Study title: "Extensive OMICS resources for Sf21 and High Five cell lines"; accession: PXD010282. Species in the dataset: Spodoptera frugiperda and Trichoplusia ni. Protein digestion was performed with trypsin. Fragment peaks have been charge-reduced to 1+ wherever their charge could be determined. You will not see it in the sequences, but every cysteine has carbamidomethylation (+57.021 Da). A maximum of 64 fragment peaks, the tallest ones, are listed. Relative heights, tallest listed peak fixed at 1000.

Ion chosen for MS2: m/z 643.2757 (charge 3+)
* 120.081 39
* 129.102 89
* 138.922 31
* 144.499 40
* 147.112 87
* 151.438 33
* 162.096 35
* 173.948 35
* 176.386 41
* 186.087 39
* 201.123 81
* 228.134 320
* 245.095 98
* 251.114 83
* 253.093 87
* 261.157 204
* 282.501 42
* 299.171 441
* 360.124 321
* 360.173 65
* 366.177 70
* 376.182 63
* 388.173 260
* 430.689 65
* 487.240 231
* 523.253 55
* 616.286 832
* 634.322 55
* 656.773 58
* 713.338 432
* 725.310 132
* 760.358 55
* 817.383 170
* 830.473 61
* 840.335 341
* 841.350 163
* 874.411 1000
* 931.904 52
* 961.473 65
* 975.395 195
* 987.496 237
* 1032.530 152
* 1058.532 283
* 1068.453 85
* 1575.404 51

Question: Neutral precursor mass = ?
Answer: That works out to 1926.805 Da: (m/z − 1.00728) × 3.

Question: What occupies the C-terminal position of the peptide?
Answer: K, lysine.

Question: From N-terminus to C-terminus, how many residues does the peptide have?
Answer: It contains 16 residues.

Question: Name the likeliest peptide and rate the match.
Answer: (+42.01)-AHHVEPM(+15.99)DIDSDFDNK - confident, 99%

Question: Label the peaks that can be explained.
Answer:
F immonium	120.081
y1-H2O	129.102
y1	147.112
int. PM(+15.99)	245.095
b2	251.114
y2	261.157
int. PM(+15.99)D	360.124
a3	360.173
int. HVE	366.177
y3	376.182
b3	388.173
b7++	430.689
b4	487.240
y4	523.253
b5	616.286
y11++	656.773
b6	713.338
y6	725.310
y7	840.335
b8	975.395
y9	1068.453

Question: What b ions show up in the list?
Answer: b2, b3, b4, b5, b6, b7 and b8.

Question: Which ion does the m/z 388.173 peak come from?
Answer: Peak at m/z 388.173, assigned b3: the first 3 residues (AHH), charge 1+.

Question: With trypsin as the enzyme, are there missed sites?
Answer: It has none.

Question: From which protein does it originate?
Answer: Uncharacterized protein LOC113504913 (LOC113504913, A0A7E5WSE6, Trichoplusia ni), residues 2 to 17.